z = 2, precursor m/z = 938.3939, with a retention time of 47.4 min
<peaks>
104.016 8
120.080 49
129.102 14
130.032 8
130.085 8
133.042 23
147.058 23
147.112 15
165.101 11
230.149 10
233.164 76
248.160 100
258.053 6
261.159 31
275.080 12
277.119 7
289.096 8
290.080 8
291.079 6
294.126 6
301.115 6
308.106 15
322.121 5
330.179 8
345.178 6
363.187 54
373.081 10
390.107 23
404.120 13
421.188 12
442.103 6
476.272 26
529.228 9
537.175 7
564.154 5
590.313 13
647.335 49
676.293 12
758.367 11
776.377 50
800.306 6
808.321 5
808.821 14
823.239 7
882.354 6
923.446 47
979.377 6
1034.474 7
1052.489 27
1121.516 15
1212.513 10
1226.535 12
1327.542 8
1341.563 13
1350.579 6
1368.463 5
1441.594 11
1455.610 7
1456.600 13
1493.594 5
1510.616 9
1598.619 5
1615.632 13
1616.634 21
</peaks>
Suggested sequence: IFC[Carbamidomethyl]NDC[Propionamide]EFEGNLDTK
Confidence: 0.90
PTMs: carbamidomethylation on C3 and propionamide on C6
Chemical formula: C79H118N20O29S2
Theoretical neutral mass: 1874.7815 Da
Error: -4.4 ppm
Explained intensity: 76%
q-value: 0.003
Taxon: Methanococcus maripaludis
Neutral mass: 1874.773 Da
Order not shown by the fragments: I1-F2
Peak assignments:
<peaks>
104.016 8 (?)
120.080 49 (immonium F)
129.102 14 (y1-H2O)
130.032 8 (?)
130.085 8 (y1-NH3)
133.042 23 (immonium C(cam))
147.058 23 (?)
147.112 15 (y1)
165.101 11 (?)
230.149 10 (y2-H2O)
233.164 76 (a2)
248.160 100 (y2)
258.053 6 (?)
261.159 31 (b2)
275.080 12 (internal C[Carbamidomethyl]N)
277.119 7 (internal EF)
289.096 8 (?)
290.080 8 (internal DC[Propionamide])
291.079 6 (?)
294.126 6 (?)
301.115 6 (internal EGN)
308.106 15 (internal FC[Carbamidomethyl])
322.121 5 (?)
330.179 8 (?)
345.178 6 (y3-H2O)
363.187 54 (y3)
373.081 10 (?)
390.107 23 (internal C[Carbamidomethyl]ND)
404.120 13 (internal NDC[Propionamide])
421.188 12 (b3)
442.103 6 (?)
476.272 26 (y4)
529.228 9 (?)
537.175 7 (internal FC[Carbamidomethyl]ND)
564.154 5 (internal C[Carbamidomethyl]NDC[Propionamide])
590.313 13 (y5)
647.335 49 (y6)
676.293 12 (?)
758.367 11 (y7-H2O)
776.377 50 (y7)
800.306 6 (?)
808.321 5 (y13++)
808.821 14 (?)
823.239 7 (?)
882.354 6 (?)
923.446 47 (y8)
979.377 6 (?)
1034.474 7 (y9-H2O)
1052.489 27 (y9)
1121.516 15 (?)
1212.513 10 (?)
1226.535 12 (y10)
1327.542 8 (?)
1341.563 13 (y11)
1350.579 6 (?)
1368.463 5 (?)
1441.594 11 (?)
1455.610 7 (y12)
1456.600 13 (?)
1493.594 5 (?)
1510.616 9 (?)
1598.619 5 (y13-NH3)
1615.632 13 (y13)
1616.634 21 (y13 13C)
</peaks>

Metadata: In terms of species, the sample is from Methanococcus maripaludis. Recorded for this sample: material: Strep-Tactin affinity-purified protein complexes. Proteolytic enzyme: trypsin. Recorded on Orbitrap Fusion Lumos.